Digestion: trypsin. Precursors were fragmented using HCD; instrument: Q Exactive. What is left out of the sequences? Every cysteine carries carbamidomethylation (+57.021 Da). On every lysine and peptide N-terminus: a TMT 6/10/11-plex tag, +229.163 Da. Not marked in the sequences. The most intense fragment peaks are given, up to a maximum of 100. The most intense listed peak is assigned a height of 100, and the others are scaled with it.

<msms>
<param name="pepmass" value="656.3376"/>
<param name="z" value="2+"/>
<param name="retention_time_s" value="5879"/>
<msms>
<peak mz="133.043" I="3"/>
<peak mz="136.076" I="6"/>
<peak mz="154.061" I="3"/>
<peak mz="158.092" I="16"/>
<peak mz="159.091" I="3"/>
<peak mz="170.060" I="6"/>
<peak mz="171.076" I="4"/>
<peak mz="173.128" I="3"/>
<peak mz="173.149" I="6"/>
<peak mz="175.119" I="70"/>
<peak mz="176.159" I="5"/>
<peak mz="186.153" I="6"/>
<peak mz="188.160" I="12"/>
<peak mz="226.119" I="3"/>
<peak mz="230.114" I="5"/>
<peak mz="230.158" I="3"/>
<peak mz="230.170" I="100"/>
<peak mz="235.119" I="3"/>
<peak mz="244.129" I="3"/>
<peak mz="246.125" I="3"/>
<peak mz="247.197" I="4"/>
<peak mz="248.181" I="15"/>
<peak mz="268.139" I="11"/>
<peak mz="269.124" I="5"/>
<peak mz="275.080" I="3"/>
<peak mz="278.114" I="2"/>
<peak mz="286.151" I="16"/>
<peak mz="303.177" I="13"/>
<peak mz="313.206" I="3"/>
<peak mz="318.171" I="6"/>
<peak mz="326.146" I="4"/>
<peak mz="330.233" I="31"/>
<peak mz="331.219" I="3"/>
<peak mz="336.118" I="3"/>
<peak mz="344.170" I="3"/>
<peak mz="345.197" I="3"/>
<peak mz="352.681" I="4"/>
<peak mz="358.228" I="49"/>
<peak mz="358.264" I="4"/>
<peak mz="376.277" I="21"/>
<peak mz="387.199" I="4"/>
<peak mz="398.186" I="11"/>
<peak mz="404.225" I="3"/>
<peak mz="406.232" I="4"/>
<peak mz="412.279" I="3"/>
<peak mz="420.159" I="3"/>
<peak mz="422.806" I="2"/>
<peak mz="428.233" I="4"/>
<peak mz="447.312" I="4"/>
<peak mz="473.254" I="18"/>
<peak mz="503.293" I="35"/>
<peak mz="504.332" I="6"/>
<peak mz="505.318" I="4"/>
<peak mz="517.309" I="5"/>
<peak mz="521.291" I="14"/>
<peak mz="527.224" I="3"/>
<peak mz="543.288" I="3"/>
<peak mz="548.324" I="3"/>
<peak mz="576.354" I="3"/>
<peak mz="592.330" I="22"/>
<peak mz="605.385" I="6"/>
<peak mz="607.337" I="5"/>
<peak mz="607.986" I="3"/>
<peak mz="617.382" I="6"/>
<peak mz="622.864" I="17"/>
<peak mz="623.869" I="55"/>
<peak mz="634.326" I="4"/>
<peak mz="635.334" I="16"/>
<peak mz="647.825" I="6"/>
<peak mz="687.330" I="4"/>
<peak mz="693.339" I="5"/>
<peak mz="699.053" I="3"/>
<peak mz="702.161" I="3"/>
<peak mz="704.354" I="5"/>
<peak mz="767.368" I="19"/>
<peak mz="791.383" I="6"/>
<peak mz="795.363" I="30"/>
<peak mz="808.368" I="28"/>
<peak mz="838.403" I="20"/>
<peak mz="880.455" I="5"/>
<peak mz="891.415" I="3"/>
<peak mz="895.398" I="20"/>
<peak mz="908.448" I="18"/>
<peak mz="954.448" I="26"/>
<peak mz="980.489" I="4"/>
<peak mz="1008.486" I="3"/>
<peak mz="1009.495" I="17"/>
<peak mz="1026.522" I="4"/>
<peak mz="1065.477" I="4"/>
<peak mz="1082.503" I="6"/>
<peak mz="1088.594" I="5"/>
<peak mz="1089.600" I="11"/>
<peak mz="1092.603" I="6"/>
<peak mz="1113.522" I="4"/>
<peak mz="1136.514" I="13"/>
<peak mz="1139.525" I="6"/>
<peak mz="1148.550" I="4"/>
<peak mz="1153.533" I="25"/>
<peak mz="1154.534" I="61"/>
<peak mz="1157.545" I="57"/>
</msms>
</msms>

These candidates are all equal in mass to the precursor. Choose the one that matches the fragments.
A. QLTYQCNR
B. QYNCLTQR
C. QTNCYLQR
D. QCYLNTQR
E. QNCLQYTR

QYNCLTQR, choice B. b and y ion matches: 3 for A, 12 for B, 5 for C, 7 for D and 3 for E.

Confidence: confident, 99%
What each peak is: {"133.043": "imm. C(cam)", "136.076": "imm. Y", "158.092": "y(1)-NH3", "175.119": "y(1)", "230.170": "cleaved tag", "286.151": "y(2)-NH3", "303.177": "y(2)", "330.233": "a(1)", "358.228": "b(1)", "387.199": "y(3)-NH3", "404.225": "y(3)", "517.309": "y(4)", "521.291": "b(2)", "607.337": "a(3)", "635.334": "b(3)", "647.825": "prec-NH3(2+)", "767.368": "a(4)", "791.383": "y(6)", "795.363": "b(4)", "880.455": "a(5)", "891.415": "b(5)-NH3", "908.448": "b(5)", "954.448": "y(7)", "1009.495": "b(6)"}